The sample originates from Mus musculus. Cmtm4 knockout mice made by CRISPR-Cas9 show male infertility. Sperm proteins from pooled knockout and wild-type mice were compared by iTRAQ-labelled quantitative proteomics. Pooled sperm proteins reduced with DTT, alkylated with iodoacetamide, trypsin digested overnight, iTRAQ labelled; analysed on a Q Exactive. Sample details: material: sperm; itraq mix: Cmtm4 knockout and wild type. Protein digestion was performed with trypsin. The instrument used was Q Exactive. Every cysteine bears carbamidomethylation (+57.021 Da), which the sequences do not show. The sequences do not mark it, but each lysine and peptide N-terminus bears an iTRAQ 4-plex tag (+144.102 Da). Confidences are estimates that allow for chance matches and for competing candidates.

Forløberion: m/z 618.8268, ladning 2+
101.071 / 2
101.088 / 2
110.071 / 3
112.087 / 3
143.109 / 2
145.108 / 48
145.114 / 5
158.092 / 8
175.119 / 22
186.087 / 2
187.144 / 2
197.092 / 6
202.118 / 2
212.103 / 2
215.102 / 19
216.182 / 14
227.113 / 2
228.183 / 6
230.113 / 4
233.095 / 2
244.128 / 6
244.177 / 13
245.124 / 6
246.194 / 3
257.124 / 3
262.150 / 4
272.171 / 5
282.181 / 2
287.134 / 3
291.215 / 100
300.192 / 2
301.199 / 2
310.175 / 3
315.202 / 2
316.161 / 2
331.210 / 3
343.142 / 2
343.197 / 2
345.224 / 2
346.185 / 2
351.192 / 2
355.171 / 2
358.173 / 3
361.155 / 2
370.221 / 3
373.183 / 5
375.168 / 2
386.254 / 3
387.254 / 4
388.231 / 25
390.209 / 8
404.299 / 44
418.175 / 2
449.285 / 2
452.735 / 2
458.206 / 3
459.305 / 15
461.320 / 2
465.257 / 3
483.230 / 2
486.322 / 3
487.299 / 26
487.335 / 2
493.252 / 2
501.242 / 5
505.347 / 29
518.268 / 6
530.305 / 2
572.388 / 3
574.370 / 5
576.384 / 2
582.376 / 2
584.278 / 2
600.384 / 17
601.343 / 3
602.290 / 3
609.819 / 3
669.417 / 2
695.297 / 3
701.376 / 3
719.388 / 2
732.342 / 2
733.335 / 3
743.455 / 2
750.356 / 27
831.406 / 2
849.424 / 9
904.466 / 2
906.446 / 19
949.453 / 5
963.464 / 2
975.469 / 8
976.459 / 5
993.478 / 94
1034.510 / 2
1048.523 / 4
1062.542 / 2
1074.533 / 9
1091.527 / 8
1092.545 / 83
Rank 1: VSGVMTQGASR
Est. probability: 0.99
PTMs: only the fixed ones
Elemental formula: C47[13C]3H89N16[15N]O17S
Theoretical neutral mass: 1235.6414 Da
Precursor error: -1.9 ppm
Share of listed intensity explained: 49%
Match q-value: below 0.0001
Neutral mass: 1235.639 Da
Explained peaks:
  175.12 y1
  262.15 y2
  390.21 y4
  518.27 y5
  750.36 y7
  849.42 y8
  906.45 y9
  993.48 y10
  244.18 b1
  331.21 b2
  388.23 b3
  487.30 b4
  719.39 b6
  904.47 b8
  1062.54 b10
  158.09 y1-NH3
  245.12 y2-NH3
  316.16 y3-NH3
  373.18 y4-NH3
  501.24 y5-NH3
  602.29 y6-NH3
  732.34 y7-H2O
  733.34 y7-NH3
  831.41 y8-H2O
  975.47 y10-H2O
  976.46 y10-NH3
  370.22 b3-H2O
  701.38 b6-H2O
  216.18 a1
  459.31 a4
  609.82 prec-H2O++
  244.13 int(SGV)
  257.12 int(QGA)
  287.13 int(TQG)
  343.14 int(MTQ-H2O)
  358.17 int(TQGA)
  361.16 int(MTQ)
  375.17 int(SGVM)
  418.18 int(MTQG)
  101.07 Q immonium
  112.09 R-NH3 immonium
  145.11 whole tag